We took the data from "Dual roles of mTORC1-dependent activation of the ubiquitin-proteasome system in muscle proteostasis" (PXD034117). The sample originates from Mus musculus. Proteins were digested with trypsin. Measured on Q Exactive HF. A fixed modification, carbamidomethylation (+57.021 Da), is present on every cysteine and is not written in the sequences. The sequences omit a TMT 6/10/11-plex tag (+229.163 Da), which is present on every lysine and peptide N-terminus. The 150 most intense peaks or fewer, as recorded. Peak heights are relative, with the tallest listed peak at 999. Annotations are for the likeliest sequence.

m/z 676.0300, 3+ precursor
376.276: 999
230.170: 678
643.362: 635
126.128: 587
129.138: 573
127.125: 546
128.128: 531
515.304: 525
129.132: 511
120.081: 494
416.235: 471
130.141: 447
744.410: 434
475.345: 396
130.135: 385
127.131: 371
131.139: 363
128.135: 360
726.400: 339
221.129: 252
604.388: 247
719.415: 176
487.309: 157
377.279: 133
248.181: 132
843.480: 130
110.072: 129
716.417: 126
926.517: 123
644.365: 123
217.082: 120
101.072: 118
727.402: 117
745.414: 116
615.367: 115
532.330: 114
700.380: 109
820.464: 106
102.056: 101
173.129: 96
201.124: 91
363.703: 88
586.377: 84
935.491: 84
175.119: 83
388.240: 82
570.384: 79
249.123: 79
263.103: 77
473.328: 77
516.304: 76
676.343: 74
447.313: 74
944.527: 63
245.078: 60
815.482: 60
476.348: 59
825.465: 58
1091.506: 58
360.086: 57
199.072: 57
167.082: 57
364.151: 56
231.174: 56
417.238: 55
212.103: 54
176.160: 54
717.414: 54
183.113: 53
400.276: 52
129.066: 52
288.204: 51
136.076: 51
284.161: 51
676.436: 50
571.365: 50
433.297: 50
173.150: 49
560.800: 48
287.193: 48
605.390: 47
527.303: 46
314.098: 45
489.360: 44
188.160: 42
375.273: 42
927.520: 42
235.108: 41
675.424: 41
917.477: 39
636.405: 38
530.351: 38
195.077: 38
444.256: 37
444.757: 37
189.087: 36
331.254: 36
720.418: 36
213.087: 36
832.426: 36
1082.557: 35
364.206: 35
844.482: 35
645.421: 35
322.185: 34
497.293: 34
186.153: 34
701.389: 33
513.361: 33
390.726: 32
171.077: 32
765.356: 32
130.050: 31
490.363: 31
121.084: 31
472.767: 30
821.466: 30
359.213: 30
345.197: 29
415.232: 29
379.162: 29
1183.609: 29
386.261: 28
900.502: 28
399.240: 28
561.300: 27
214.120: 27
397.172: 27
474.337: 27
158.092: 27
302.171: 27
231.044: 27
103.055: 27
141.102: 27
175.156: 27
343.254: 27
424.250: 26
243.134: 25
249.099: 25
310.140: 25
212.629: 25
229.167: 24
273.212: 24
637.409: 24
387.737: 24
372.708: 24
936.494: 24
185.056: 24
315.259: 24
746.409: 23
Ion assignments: 376.276 y1 | 475.345 y2 | 604.388 y3 | 719.415 y4 | 820.464 y5 | 935.491 y6 | 1082.557 y7 | 1183.609 y8 | 287.193 b1 | 416.235 b2 | 515.304 b3 | 643.362 b4 | 744.410 b5 | 843.480 b6 | 944.527 b7 | 586.377 y3-H2O | 917.477 y6-H2O | 497.293 b3-H2O | 726.400 b5-H2O | 825.465 b6-H2O | 926.517 b7-H2O | 388.240 a2 | 487.309 a3 | 615.367 a4 | 716.417 a5 | 815.482 a6 | 173.129 internal TV-CO | 183.113 internal TV-H2O | 189.087 internal DT-CO | 199.072 internal DT-H2O | 201.124 internal TV | 217.082 internal DT | 221.129 internal TF-CO | 235.108 internal FD-CO | 245.078 internal DE | 249.123 internal TF | 263.103 internal FD | 284.161 internal TVT-H2O | 302.171 internal TVT | 364.151 internal TFD | 101.072 Imm-Q | 102.056 Imm-E | 120.081 Imm-F | 230.170 whole tag | 126.128 reporter | 127.125 reporter | 127.131 reporter | 128.128 reporter | 128.135 reporter | 129.132 reporter | 129.138 reporter | 130.135 reporter | 130.141 reporter | 131.139 reporter | 121.084 Imm-F 13C | 231.174 whole tag 13C | 377.279 y1 13C | 417.238 b2 13C | 476.348 y2 13C | 516.304 b3 13C | 605.390 y3 13C | 644.365 b4 13C | 717.414 a5 13C | 720.418 y4 13C | 727.402 b5-H2O 13C | 745.414 b5 13C | 821.466 y5 13C | 844.482 b6 13C | 927.520 b7-H2O 13C | 936.494 y6 13C
Peptide candidates:
#1 GEVQTVTFDTDEVK (firm, 99%)
Mods: only the fixed ones; Formula: C83[13C]8H146N18[15N]2O31; Calculated monoisotopic mass: 2025.0672 Da; Precursor error: +0.5 ppm; Share of listed intensity explained: 80%; Bonds covered: 13 of 13; Protein: Collagen alpha-1(XII) chain (Col12a1, Q60847); Location: 2630-2643; Species: Mus musculus; Stretches of unproven order: none